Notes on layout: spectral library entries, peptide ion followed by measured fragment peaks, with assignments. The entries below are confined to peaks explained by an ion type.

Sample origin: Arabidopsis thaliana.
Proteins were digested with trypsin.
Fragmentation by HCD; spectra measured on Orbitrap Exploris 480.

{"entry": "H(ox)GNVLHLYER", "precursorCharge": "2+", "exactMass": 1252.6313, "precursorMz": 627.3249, "mz": [136.08, 172.07, 175.12, 211.08, 251.15, 271.14, 304.16, 308.10, 325.13, 359.19, 396.20, 407.17, 415.73, 424.20, 467.23, 522.29, 537.28, 550.80, 580.31, 618.81, 646.34, 657.31, 674.34, 700.34, 717.37, 787.42, 830.45, 929.52, 1100.59], "ab": [35, 38, 279, 35, 80, 31, 95, 190, 176, 167, 322, 160, 45, 345, 299, 43, 51, 123, 429, 360, 38, 54, 105, 41, 999, 39, 659, 102, 51], "annotation": ["Imm-Y", "int. GN", "y1+", "b2+", "int. LH", "int. GNV", "y2+", "b3-NH3+", "b3+", "y5++", "a4+", "b4-NH3+", "y6++", "b4+", "y3+", "y8++", "b5+", "y9++", "y4+", "parent-NH3++", "a6+", "b6-NH3+", "b6+", "y5-NH3+", "y5+", "b7+", "y6+", "y7+", "y9+"]}
Assignment confidence: probable

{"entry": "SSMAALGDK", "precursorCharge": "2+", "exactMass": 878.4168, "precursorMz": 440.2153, "mz": [129.10, 130.09, 143.08, 147.08, 147.11, 157.06, 157.13, 171.11, 175.07, 175.09, 185.13, 191.09, 201.07, 203.09, 219.08, 242.15, 244.13, 256.17, 262.14, 272.11, 274.12, 286.14, 288.10, 290.12, 301.15, 306.11, 313.19, 319.16, 353.19, 357.18, 359.14, 361.16, 387.21, 431.21, 432.25, 503.28, 556.31, 574.32, 705.36, 792.39], "ab": [198, 116, 139, 599, 201, 60, 36, 19, 320, 117, 54, 119, 28, 121, 57, 22, 25, 24, 150, 18, 160, 55, 161, 17, 17, 39, 28, 488, 37, 46, 17, 32, 25, 24, 393, 525, 22, 999, 600, 129], "annotation": ["y1-H2O+", "y1-NH3+", "int. AA", "a2+", "y1+", "b2-H2O+", "int. AL-CO", "int. LG", "b2+", "int. MA-CO", "int. AL", "int. SM-CO", "int. SM-H2O", "int. MA", "int. SM", "int. ALG", "y2-H2O+", "int. AAL", "y2+", "int. SMA-H2O", "int. MAA", "int. LGD", "b3-H2O+", "int. SMA", "y3-H2O+", "b3+", "int. AALG", "y3+", "y7++", "int. ALGD", "b4-H2O+", "int. SMAA", "int. MAAL", "parent-H2O++", "y4+", "y5+", "y6-H2O+", "y6+", "y7+", "y8+"]}
Assignment confidence: confident